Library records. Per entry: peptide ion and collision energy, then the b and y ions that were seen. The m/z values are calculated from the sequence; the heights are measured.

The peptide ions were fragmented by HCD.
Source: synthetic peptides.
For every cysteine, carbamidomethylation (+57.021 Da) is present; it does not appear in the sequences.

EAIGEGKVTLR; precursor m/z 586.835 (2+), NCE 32
175.119|14 [y1]
201.087|46 [b2]
288.203|4 [y2]
308.711|1 [y5++]
314.171|5 [b3]
337.221|8 [y6++]
371.193|2 [b4]
389.251|14 [y3]
401.743|4 [y7++]
430.253|48 [y8++]
486.795|64 [y9++]
488.319|21 [y4]
499.779|1 [b10++]
500.235|2 [b5]
522.314|18 [y10++]
616.414|8 [y5]
673.436|52 [y6]
802.478|19 [y7]
859.500|100 [y8]
972.584|19 [y9]
1043.621|1 [y10]

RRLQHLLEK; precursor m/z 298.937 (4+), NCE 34
147.113|55 [y1]
157.108|24 [b2++]
213.650|8 [b3++]
231.142|9 [b5+++]
276.155|22 [y2]
277.680|60 [b4++]
294.180|11 [y7+++]
313.210|6 [b2]
346.209|100 [b5++]
346.214|100 [y8+++]
402.751|27 [b6++]
426.294|15 [b3]
554.352|54 [b4]
691.411|15 [b5]

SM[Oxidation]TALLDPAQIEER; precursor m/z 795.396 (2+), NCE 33
175.119|46 [y1]
235.075|35 [b2]
304.162|19 [y2]
407.159|12 [b4]
421.722|1 [y7++]
433.204|6 [y3]
520.244|6 [b5]
546.288|6 [y4]
633.328|1 [b6]
674.347|7 [y5]
745.384|18 [y6]
748.355|2 [b7]
842.437|100 [y7]
957.464|29 [y8]
1070.548|28 [y9]
1183.632|17 [y10]
1254.669|8 [y11]
1355.717|10 [y12]

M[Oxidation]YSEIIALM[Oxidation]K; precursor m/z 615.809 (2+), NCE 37
147.113|30 [y1]
294.148|100 [y2]
311.106|79 [b2]
398.138|21 [b3]
407.232|49 [y3]
478.269|70 [y4]
527.181|14 [b4]
591.353|43 [y5]
640.265|7 [b5]
704.438|18 [y6]
753.349|3 [b6]
824.386|1 [b7]
833.480|11 [y7]
920.512|25 [y8]
1083.575|4 [y9]

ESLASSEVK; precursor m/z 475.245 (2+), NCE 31
147.113|17 [y1]
217.082|12 [b2]
246.181|20 [y2]
310.666|2 [y6++]
330.166|4 [b3]
367.208|5 [y7++]
375.224|3 [y3]
401.203|4 [b4]
462.256|22 [y4]
549.288|97 [y5]
575.267|2 [b6]
620.325|100 [y6]
733.409|26 [y7]
803.378|3 [b8]
820.441|7 [y8]

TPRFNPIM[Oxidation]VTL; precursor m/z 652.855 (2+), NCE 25
132.102|3 [y1]
199.108|1 [b2]
233.150|37 [y2]
308.664|1 [b5++]
332.218|8 [y3]
355.209|2 [b3]
357.190|6 [b6++]
413.732|11 [b7++]
479.253|12 [y4]
487.250|100 [b8++]
502.277|1 [b4]
536.784|53 [b9++]
587.308|64 [b10++]
592.337|1 [y5]
602.331|1 [y10++]
616.320|27 [b5]
689.390|9 [y6]
713.373|1 [b6]
803.433|1 [y7]
826.457|35 [b7]
973.492|35 [b8]
1072.561|29 [b9]
1173.609|2 [b10]

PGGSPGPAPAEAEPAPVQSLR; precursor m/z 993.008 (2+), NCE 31
155.081|11 [b2]
175.119|10 [y1]
212.103|8 [b3]
288.203|3 [y2]
299.135|21 [b4]
375.235|8 [y3]
396.188|8 [b5]
453.209|12 [b6]
503.294|7 [y4]
550.262|2 [b7]
602.362|1 [y5]
621.299|33 [b8]
682.862|10 [y13++]
699.415|22 [y6]
718.352|2 [b9]
766.907|6 [y15++]
770.452|3 [y7]
789.389|5 [b10]
795.418|4 [y16++]
843.944|100 [y17++]
867.505|67 [y8]
887.460|7 [y18++]
915.971|1 [y19++]
918.432|5 [b11]
944.482|1 [y20++]
989.469|5 [b12]
996.547|15 [y9]
1067.584|19 [y10]
1118.511|8 [b13]
1196.627|11 [y11]
1267.664|6 [y12]
1286.601|3 [b15]
1364.717|68 [y13]
1435.754|4 [y14]
1532.807|12 [y15]
1589.828|8 [y16]
1686.881|5 [y17]

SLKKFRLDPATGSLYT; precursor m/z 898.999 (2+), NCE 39
120.066|3 [y1]
201.123|14 [b2]
283.129|22 [y2]
457.313|3 [b4]
494.801|13 [b8++]
543.327|5 [b9++]
578.846|12 [b10++]
604.382|6 [b5]
629.369|7 [b11++]
657.880|10 [b12++]
701.396|13 [b13++]
757.938|4 [b14++]
760.483|10 [b6]
873.567|7 [b7]
988.594|100 [b8]
1156.684|7 [b10]
1314.753|8 [b12]
1340.684|4 [y12]
1401.785|6 [b13]
1468.779|4 [y13]

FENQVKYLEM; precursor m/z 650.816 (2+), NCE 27
150.058|100 [y1]
277.118|87 [b2]
279.101|36 [y2]
342.175|16 [y5++]
391.161|21 [b3]
392.185|7 [y3]
455.227|8 [b7++]
511.769|5 [b8++]
512.760|12 [y8++]
519.220|40 [b4]
555.248|7 [y4]
576.290|12 [b9++]
577.282|2 [y9++]
618.288|56 [b5]
683.343|69 [y5]
782.412|52 [y6]
909.446|49 [b7]
910.470|32 [y7]
1022.531|74 [b8]
1024.513|68 [y8]
1151.573|51 [b9]
1153.556|11 [y9]

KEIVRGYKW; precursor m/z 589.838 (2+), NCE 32
205.097|44 [y1]
258.145|9 [b2]
333.192|19 [y2]
487.793|72 [b8++]
808.446|29 [y6]
846.483|70 [b7]
921.531|86 [y7]
974.578|56 [b8]
1050.573|100 [y8]